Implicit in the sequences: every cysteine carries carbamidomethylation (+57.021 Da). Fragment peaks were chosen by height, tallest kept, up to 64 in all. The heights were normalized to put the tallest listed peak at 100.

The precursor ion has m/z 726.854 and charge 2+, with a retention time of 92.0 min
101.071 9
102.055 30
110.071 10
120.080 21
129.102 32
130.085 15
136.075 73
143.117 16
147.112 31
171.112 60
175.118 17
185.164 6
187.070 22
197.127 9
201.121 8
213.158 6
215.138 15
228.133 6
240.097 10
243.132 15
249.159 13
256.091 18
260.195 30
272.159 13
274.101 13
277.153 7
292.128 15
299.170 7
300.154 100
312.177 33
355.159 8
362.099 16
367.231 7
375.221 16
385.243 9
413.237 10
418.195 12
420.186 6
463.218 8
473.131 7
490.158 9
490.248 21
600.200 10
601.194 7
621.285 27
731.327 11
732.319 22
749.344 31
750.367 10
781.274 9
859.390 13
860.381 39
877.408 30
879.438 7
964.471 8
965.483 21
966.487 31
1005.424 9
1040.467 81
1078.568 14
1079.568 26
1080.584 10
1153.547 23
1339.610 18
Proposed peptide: LGELYQQMDDLK - 0.99
Molecular formula: C63H101N15O22S | Theoretical neutral mass: 1451.6966 Da | Matched intensity: 70% | Neutral mass: 1451.693 Da | Order not shown by the fragments: none
Ion assignments: 101.071 immonium Q; 102.055 immonium E; 129.102 y(1)-H2O+; 130.085 y(1)-NH3+; 136.075 immonium Y; 143.117 a(2)+; 147.112 y(1)+; 171.112 b(2)+; 187.070 int. GE; 215.138 int. EL-CO; 243.132 int. EL; 249.159 int. LY-CO; 260.195 y(2)+; 272.159 a(3)+; 277.153 int. LY; 292.128 int. YQ; 300.154 b(3)+; 362.099 int. MDD; 375.221 y(3)+; 385.243 a(4)+; 413.237 b(4)+; 420.186 int. YQQ; 463.218 int. GELY; 490.158 int. QMDD; 490.248 y(4)+; 621.285 y(5)+; 732.319 y(6)-NH3+; 749.344 y(6)+; 859.390 y(7)-H2O+; 860.381 y(7)-NH3+; 877.408 y(7)+; 1040.467 y(8)+; 1153.547 y(9)+; 1339.610 y(11)+

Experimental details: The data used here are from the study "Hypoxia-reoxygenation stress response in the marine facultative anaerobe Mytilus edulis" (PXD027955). The sample was sourced from Mytilus edulis. Digestive gland mitochondria; Pro-Q Diamond phosphoprotein enrichment; short SDS-PAGE, in-gel reduction, alkylation, trypsin digestion, StageTip cleanup; nano-LC reversed phase ESI-MS/MS on Q Exactive Plus, label-free. Cleavage enzyme: trypsin.